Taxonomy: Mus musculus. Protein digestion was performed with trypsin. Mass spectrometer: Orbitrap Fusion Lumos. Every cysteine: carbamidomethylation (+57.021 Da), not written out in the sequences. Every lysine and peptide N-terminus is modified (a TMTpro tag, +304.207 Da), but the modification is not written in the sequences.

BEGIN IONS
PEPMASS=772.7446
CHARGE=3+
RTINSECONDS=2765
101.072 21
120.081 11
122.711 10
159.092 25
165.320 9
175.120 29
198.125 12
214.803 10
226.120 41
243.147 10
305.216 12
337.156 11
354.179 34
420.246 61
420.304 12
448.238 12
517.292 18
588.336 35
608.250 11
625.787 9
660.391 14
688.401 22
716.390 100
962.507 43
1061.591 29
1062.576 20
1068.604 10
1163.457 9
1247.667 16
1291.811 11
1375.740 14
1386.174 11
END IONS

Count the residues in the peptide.
It has 17 residues.

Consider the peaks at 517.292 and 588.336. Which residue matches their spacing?
The observed gap, 71.044, agrees with the residue mass of alanine (A), 71.037.

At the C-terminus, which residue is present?
Arginine, symbol R.

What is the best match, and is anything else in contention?
DPAQPQQWVSSQVLLCR
Confidence: 0.99

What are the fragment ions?
175.12 [y1]; 448.24 [y3]; 660.39 [y5]; 962.51 [y8]; 1061.59 [y9]; 1247.67 [y10]; 1375.74 [y11]; 420.25 [b1]; 517.29 [b2]; 588.34 [b3]; 716.39 [b4]; 688.40 [a4]; 198.13 [int. QP-CO]; 226.12 [int. QP]; 354.18 [int. QPQ]; 101.07 [imm. Q]; 159.09 [imm. W]; 305.22 [whole tag]

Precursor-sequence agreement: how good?
Against the calculated m/z of 772.7412, the error is +4.4 ppm.

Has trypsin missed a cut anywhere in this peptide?
Missed sites: 0.